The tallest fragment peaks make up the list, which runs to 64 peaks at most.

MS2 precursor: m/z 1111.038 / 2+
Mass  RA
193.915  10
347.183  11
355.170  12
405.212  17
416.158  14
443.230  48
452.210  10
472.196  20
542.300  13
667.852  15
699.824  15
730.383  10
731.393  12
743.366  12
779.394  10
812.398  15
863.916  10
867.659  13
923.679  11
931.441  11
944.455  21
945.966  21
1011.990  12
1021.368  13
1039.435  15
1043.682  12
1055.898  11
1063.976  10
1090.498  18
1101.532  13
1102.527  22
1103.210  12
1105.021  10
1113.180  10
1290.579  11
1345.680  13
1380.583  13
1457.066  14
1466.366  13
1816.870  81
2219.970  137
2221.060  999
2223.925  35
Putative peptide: IGYAPTTGDPIEEFTSVPGNR
Estimated confidence: 0.90
Chemical formula: C98H149N25O34; Monoisotopic mass: 2220.0699 Da; Share of listed intensity explained: 68%; Bonds covered: 6 of 20; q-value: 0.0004
Identified fragments: y4 (443.230), y5 (542.300), y7 (730.383), y12 (1345.680), y17 (1816.870), y18++ (944.455), b4 (405.212), b8-H2O (743.366), parent-NH3++ (1102.527), parent (2221.060)

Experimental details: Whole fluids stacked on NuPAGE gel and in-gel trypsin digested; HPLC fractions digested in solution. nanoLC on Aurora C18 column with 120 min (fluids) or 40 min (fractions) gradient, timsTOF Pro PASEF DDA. Cleavage enzyme: trypsin. Instrument: timsTOF Pro.